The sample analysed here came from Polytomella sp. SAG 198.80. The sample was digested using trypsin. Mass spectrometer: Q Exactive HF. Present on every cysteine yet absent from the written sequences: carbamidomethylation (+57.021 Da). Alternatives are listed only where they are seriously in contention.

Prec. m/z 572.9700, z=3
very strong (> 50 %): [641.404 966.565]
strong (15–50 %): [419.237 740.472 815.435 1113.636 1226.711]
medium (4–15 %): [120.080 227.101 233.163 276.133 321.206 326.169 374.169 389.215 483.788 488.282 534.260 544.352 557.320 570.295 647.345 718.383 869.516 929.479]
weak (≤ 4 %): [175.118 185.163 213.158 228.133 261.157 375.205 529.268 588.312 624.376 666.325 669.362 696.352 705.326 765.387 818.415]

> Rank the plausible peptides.
QLFAQVTNPAIDPFR
Estimated probability: 0.99

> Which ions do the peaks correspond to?
imm. F 120.080, y1 175.118, internal-IDP 326.169, b3 389.215, y3 419.237, y4 534.260, b5-18 570.295, b5 588.312, y5 647.345, b6-18 669.362, y6 718.383, y7 815.435, y8 929.479
Likely interfering peptide: IFQVIFPEVPGALKR, charge 3, m/z 572.00; its peaks: b2 261.157, b4 488.282, y5 544.352, y6 641.404, y7 740.472, y8 869.516, y9 966.565, y10 1113.636, y11 1226.711